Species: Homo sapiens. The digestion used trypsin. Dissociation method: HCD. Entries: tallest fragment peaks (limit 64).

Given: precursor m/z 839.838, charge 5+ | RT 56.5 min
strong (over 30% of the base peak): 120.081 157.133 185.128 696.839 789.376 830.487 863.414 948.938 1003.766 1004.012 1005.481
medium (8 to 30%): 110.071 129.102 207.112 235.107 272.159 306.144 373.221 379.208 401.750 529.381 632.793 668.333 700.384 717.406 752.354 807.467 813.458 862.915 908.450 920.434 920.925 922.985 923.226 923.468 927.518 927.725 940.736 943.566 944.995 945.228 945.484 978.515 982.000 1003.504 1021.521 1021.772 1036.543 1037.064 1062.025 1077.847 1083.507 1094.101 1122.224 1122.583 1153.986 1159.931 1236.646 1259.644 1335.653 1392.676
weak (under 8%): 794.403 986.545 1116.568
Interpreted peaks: imm F 120.081; y1-H2O 129.102; a2 157.133; b2 185.128; internal SF-CO 207.112; internal SF 235.107; b3 272.159; internal ASF 306.144; y4 529.381; y11²⁺ 668.333; y12²⁺ 696.839; y13-NH3²⁺ 752.354; y14²⁺ 789.376; y6 807.467; y15²⁺ 862.915; y15²⁺ isotope 863.414; y16²⁺ 920.434; y17²⁺ 948.938; y18²⁺ 1005.481; y8 1036.543; b19²⁺ 1037.064; y19²⁺ 1062.025; y34³⁺ 1259.644; y11 1335.653; y12 1392.676
Peptide call: LASFAQTLQETLKGEKDVIILGDFGQGPDSNDYDILRK
Reliability: 90%
PTMs: none
Intensity explained: 51%
Backbone bonds with an ion: 14 of 37
Protein match: Endonuclease/exonuclease/phosphatase family domain-containing protein 1 (EEPD1, Q7L9B9)
Protein's organism: Homo sapiens
Precursor neutral mass: 4194.154 Da
Order not fixed by the main ion series: L1-A2, A5-I19, G25-Q26, P28-S30, N31-D32, Y33-D34, I35-K38